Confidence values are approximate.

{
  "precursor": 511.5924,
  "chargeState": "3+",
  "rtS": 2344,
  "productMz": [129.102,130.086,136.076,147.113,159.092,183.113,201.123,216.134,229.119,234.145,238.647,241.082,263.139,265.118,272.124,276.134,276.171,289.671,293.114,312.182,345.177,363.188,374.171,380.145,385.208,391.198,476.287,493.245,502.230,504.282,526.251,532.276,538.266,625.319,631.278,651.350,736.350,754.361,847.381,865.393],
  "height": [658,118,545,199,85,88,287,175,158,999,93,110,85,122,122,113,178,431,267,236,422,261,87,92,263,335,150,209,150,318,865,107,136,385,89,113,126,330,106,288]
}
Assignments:
234.145 → y2
526.251 → y4
129.102 → y1-H2O
136.076 → imm(Y)
345.177 → y3-H2O
625.319 → y5
391.198 → b3
754.361 → y6
504.282 → b4
865.393 → y7-NH3
201.123 → int(DI-CO)
293.114 → int(YE)
363.188 → y3
147.113 → y1
276.171 → b2
216.134 → y2-H2O
229.119 → int(DI)
476.287 → a4
736.350 → y6-H2O
265.118 → int(YE-CO)
130.086 → y1-NH3
276.134 → int(FQ)
651.350 → b5
380.145 → int(YES)
374.171 → b3-NH3
263.139 → int(VY)
Best candidate: FKDIFQEVYESK
Confidence in the match: confident
Chemical formula: C72H105N15O22; Calculated mass: 1531.7559 Da; Precursor error: -0.3 ppm; Bonds covered: 10 of 11; Residues whose order the peaks leave open: F1-K2

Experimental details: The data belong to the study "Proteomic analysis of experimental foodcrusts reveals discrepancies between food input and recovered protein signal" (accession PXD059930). Digestion was done with trypsin. The mass spectrometer used was Orbitrap Fusion, with HCD as the fragmentation method.